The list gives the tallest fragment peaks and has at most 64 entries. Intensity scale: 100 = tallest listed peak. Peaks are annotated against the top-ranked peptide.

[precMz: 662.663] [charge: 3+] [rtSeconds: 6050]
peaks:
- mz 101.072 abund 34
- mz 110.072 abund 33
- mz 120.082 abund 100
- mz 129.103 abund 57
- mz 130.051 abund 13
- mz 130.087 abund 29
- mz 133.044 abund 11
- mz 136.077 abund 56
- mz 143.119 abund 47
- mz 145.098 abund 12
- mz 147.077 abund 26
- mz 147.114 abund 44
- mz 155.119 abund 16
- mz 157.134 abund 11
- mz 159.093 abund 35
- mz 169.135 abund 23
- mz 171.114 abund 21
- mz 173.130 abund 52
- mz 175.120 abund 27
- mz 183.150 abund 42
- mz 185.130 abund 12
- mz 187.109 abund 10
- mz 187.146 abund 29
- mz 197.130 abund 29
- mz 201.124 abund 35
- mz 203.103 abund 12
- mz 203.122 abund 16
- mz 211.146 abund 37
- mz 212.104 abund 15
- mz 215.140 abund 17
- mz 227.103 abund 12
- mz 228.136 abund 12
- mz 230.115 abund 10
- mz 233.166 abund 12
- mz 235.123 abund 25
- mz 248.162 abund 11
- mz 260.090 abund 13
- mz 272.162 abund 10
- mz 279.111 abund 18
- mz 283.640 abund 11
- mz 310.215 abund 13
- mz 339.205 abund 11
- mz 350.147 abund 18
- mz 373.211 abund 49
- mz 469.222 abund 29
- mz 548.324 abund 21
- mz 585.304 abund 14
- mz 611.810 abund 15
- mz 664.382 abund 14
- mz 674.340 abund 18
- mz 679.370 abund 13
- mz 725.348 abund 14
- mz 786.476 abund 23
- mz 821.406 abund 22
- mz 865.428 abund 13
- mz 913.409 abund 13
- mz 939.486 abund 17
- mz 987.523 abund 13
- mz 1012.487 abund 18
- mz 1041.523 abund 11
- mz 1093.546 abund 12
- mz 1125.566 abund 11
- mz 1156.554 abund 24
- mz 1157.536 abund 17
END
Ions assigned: y1 +K 147.114, y3 +PE 373.211, y3(2+) 187.109, y6 +SVD 674.340, y7 +F 821.406, b2 +HP 235.123, b4 +SF 469.222, b5(2+) +P 283.640, y1-H2O 129.103, y1-NH3 130.087, internal SGD 260.090, internal PLQ 339.205, immonium Q 101.072, immonium H 110.072, immonium F 120.082
Rank 1: HPSFPLQSGDVFSVDPEK (confidence 90%)
Mods: none
Share of listed intensity explained: 33%
Cleavages seen: 7 of 17
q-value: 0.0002
Protein match: Small ribosomal subunit protein uS4m (CAALFM_CR04140WA, Q5A6Q6)
Residues: 140-157
Observed mass: 1984.967 Da

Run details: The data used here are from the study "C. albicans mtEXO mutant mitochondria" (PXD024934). The sample was sourced from Candida albicans. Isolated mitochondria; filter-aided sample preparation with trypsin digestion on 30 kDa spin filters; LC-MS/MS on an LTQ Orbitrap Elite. Sample details: material: isolated mitochondria; extract: FASP trypsin digest. The protease used was trypsin. Fragmentation by HCD; spectra measured on LTQ Orbitrap Elite.